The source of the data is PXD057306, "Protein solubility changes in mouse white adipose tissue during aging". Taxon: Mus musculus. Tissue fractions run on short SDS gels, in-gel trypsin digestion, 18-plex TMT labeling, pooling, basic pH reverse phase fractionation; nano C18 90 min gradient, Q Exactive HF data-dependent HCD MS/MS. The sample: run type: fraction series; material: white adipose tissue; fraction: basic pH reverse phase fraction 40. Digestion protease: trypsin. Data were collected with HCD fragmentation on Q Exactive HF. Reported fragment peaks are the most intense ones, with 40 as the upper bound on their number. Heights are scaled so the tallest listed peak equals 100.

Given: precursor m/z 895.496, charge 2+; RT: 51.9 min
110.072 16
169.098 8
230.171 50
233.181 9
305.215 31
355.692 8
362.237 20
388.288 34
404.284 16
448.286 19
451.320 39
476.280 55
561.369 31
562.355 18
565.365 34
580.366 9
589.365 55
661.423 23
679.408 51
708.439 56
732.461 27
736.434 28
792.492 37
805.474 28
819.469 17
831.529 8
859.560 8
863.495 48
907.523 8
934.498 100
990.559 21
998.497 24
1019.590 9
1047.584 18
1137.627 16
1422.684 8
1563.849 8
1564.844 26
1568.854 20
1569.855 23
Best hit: [TMTpro]-GNLFM[Oxidation]DINNK[TMTpro]
Assignment confidence: 0.99
Next best: -
Calculated monoisotopic mass: 1788.9690 Da
Share of listed intensity explained: 67%
Protein match: Kininogen-1 (Kng1, O08677)
Neutral mass: 1788.977 Da
Stretches of unproven order: none
Peaks accounted for: 305.215 = whole tag | 362.237 = b(1) | 448.286 = a(2) | 451.320 = y(1) | 476.280 = b(2) | 561.369 = a(3) | 565.365 = y(2) | 589.365 = b(3) | 679.408 = y(3) | 708.439 = a(4) | 736.434 = b(4) | 792.492 = y(4) | 819.469 = b(5)-CH4SO | 863.495 = prec-CH4SO^2 | 907.523 = y(5) | 934.498 = b(6)-CH4SO | 990.559 = y(6)-CH4SO | 998.497 = b(6) | 1047.584 = b(7)-CH4SO | 1137.627 = y(7)-CH4SO